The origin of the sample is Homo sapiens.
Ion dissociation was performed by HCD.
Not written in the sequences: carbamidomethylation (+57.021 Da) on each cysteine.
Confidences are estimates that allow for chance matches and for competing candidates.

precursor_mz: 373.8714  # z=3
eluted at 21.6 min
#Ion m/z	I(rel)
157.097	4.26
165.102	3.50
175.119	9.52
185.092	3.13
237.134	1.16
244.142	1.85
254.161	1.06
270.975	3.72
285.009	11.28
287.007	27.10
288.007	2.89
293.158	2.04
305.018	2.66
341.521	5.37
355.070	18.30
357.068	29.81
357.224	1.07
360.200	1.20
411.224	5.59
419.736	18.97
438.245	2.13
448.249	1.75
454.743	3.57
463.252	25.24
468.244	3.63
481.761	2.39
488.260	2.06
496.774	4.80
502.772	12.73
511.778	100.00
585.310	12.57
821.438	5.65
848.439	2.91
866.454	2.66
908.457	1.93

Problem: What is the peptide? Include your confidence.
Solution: PPSPRPQGQR - 99%

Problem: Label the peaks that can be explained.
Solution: 157.097 PS-28 internal; 175.119 y1; 185.092 PS internal; 254.161 PR internal; 293.158 y5^2+; 341.521 y9^3+; 360.200 y3; 411.224 y7-17^2+; 419.736 y7^2+; 438.245 PSPR internal; 454.743 y8-17^2+; 463.252 y8^2+; 488.260 y4; 502.772 y9-18^2+; 511.778 y9^2+; 585.310 y5; 821.438 y7-17